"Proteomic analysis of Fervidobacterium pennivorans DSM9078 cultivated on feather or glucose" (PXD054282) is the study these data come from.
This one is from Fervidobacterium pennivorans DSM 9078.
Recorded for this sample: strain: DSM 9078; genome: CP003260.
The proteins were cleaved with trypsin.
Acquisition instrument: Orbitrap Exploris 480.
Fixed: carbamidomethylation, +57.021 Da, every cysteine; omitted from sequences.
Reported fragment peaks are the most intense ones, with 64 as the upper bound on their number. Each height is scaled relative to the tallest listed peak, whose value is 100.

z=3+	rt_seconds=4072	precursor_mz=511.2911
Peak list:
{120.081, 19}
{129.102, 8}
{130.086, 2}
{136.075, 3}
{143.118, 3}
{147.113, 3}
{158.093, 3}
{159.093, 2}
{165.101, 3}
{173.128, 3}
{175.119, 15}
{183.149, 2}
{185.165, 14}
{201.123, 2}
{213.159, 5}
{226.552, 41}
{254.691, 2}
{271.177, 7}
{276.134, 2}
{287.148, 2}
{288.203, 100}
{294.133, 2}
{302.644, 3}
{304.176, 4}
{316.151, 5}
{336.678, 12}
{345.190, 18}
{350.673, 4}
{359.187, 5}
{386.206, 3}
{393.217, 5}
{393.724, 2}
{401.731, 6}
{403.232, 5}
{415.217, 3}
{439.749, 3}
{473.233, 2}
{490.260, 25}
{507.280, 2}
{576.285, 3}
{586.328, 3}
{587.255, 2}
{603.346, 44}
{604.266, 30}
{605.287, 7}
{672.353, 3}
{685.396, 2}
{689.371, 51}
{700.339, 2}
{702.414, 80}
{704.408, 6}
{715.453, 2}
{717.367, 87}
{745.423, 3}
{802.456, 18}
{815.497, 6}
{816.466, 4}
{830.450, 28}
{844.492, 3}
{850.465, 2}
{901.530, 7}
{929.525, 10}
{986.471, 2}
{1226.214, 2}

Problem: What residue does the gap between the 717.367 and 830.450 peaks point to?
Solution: Observed difference: 113.083. Matching residue: leucine or isoleucine (L/I). Residue mass: 113.084.

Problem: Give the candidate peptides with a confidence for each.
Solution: FREGNLIVLSDIR 99%

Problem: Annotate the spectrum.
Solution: Imm-F (120.081) | y1-NH3 (158.093) | int LS-CO (173.128) | y1 (175.119) | int IV-CO (185.165) | int LS (201.123) | int IV (213.159) | y2-NH3 (271.177) | b2-NH3 (287.148) | y2 (288.203) | b5-NH3++ (294.133) | b5++ (302.644) | b2 (304.176) | int LSD (316.151) | b6-NH3++ (350.673) | b6++ (359.187) | y3-NH3 (386.206) | y3 (403.232) | int VLSD (415.217) | y4-NH3 (473.233) | y4 (490.260) | b5-NH3 (587.255) | y5 (603.346) | a6 (689.371) | b6-NH3 (700.339) | y6 (702.414) | b6 (717.367) | a7 (802.456) | y7 (815.497) | b7 (830.450) | a8 (901.530) | b8 (929.525)

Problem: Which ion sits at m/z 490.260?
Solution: That's y4 at m/z 490.260, in other words the last 4 residues (SDIR), charge 1+.

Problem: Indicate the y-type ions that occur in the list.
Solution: y1, y2, y3, y4, y5, y6 and y7.

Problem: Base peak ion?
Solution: For m/z 288.203, the assignment is y2: the last 2 residues (IR), charge 1+.

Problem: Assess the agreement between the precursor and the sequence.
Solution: The calculated value is m/z 511.2912, and the resulting error is -0.2 ppm.